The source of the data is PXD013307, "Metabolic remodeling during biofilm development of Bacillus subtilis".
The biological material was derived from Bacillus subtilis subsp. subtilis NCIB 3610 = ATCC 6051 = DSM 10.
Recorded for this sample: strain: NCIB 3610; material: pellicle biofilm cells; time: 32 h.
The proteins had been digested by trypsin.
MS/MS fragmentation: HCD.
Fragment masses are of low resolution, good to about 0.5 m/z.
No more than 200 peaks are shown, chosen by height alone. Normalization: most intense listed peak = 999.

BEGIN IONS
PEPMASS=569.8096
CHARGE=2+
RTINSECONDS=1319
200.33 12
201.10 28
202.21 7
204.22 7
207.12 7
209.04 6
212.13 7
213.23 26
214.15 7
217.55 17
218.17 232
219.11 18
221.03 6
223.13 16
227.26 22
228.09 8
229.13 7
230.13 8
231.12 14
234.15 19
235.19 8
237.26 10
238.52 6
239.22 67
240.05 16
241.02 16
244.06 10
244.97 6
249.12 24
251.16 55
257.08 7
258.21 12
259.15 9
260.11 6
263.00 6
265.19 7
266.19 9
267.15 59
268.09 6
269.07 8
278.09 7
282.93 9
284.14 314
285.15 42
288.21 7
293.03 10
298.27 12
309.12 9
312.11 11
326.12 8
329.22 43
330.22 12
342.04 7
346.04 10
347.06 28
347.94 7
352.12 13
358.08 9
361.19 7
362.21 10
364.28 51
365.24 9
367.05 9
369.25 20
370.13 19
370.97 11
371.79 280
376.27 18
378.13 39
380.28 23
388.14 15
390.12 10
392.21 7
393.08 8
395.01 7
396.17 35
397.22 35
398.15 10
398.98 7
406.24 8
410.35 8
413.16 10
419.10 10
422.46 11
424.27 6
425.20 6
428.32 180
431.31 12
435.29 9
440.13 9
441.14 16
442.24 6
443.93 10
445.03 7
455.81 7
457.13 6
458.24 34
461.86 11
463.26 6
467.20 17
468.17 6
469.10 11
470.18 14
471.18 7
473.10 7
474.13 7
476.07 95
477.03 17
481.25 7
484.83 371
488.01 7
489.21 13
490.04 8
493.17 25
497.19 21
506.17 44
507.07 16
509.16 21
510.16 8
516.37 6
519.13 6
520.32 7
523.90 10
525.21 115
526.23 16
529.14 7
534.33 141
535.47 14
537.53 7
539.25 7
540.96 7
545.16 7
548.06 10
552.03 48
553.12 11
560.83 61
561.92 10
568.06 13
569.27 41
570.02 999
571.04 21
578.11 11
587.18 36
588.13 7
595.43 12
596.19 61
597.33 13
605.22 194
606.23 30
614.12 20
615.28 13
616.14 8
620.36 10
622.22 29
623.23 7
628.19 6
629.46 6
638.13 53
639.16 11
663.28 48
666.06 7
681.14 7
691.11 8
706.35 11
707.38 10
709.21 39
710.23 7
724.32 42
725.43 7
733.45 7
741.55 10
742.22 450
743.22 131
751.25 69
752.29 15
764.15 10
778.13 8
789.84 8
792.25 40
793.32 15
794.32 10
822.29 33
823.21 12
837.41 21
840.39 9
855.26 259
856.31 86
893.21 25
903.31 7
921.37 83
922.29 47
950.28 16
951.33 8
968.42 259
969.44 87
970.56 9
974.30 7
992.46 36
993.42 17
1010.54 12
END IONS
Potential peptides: {"AVLLHEEEAK": 0.99}
Molecular formula: C50H83N13O17 | Calculated monoisotopic mass: 1137.6030 Da | Explained intensity: 52% | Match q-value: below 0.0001 | Neutral mass: 1137.605 Da | Order not fixed by the main ion series: A1-V2
Peaks accounted for: y2 at 218.17, b3-H2O at 266.19, b3 at 284.14, y3 at 347.06, a4 at 369.25, y6²⁺ at 371.79, y7²⁺ at 428.32, y4 at 476.07, y4 13C at 477.03, y8²⁺ at 484.83, y9-H2O²⁺ at 525.21, b5 or y9²⁺ at 534.33, precursor-H2O²⁺ at 560.83, y5-H2O at 587.18, y5-H2O 13C at 588.13, y5 at 605.22, y5 13C at 606.23, b6 at 663.28, y6-H2O at 724.32, y6-H2O 13C at 725.43, y6 at 742.22, y6 13C at 743.22, b7 at 792.25, b7 13C at 793.32, y7 at 855.26, y7 13C at 856.31, b8 at 921.37, b8 13C at 922.29, y8 at 968.42, y8 13C at 969.44, b9 at 992.46, b9 13C at 993.42